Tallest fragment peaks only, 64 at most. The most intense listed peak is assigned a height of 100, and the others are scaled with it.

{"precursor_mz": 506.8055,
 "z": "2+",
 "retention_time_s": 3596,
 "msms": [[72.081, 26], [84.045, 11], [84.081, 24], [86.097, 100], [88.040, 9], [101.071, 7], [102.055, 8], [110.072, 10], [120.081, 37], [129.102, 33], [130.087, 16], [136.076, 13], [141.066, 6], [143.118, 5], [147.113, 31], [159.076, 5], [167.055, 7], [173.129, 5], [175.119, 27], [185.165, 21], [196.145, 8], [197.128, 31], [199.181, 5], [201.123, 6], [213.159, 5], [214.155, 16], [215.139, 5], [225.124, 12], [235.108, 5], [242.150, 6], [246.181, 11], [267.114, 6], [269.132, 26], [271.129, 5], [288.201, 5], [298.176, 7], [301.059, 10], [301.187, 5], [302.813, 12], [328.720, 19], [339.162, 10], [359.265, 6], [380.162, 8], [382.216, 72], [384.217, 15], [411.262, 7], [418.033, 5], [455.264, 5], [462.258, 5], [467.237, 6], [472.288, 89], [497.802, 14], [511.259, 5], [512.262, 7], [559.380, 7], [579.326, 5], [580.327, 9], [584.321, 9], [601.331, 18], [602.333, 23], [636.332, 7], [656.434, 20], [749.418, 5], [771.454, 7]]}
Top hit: QLDPSLLVK, probability 99%
Formula: C46H81N11O14
Calculated monoisotopic mass: 1011.5964 Da
Precursor mass error: +0.0 ppm
Share of listed intensity explained: 42%
Backbone bonds with an ion: 6 of 8
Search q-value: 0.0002
Order not fixed by the main ion series: Q1-L2, S5-L6
Marked peaks: 72.081 [imm V], 84.045 [imm Q-NH3], 84.081 [imm K-NH3], 86.097 [imm L/I], 88.040 [imm D], 101.071 [a1], 129.102 [y1-H2O], 130.087 [y1-NH3], 147.113 [y1], 214.155 [a2], 225.124 [b2-NH3], 242.150 [b2], 246.181 [y2], 298.176 [internal-PSL], 328.720 [y6²⁺], 339.162 [b3-H2O], 359.265 [y3], 411.262 [internal-PSLL], 497.802 [prec-H2O²⁺], 559.380 [y5], 636.332 [b6-H2O], 656.434 [y6], 749.418 [b7-H2O], 771.454 [y7]

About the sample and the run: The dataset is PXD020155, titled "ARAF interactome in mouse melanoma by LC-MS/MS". In terms of species, the sample is from Mus musculus. Experimental condition: strain: NRAS-mutated mouse melanoma cells; material: cultured melanoma cells; medium: HAM F-12 with 10% fetal bovine serum; extract: anti-ARAF immunoprecipitation, on-bead tryptic digest. Cleaved with trypsin. Acquisition: HCD on Q Exactive HF-X.